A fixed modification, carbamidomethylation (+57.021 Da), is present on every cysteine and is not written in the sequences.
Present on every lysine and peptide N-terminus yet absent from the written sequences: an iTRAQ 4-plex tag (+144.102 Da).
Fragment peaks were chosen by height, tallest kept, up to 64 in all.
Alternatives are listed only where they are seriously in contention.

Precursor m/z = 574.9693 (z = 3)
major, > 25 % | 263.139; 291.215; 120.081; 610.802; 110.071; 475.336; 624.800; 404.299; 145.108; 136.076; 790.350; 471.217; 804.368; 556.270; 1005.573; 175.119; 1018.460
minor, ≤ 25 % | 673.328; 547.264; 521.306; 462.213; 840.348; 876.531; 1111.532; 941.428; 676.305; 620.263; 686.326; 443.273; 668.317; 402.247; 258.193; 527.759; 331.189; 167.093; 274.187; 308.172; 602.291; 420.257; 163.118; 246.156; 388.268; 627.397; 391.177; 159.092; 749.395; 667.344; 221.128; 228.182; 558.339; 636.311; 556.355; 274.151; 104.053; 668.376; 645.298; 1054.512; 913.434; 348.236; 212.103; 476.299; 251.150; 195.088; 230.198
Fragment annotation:
  104.053 imm. M
  145.108 whole tag
  159.092 imm. W
  274.187 y1-NH3
  291.215 y1
  331.189 b1
  404.299 y2
  475.336 y3
  547.264 b3
  676.305 b4
  790.350 b5
  1018.460 b7
Possible identities:
  WTDENIDMVALK [near certain]
Theoretical neutral mass: 1721.8902 Da | Error: -2.4 ppm | Cleavages seen: 8 of 11 | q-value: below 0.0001 | Organism: Mus musculus | Stretches of unproven order: T2-D3, I6-D7, M8-V9

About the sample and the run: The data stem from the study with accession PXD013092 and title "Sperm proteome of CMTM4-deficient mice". Sample species: Mus musculus. Experimental condition: material: sperm; itraq mix: Cmtm4 knockout and wild type. Proteins were cut into peptides with trypsin. Measurements were performed with Q Exactive as the instrument.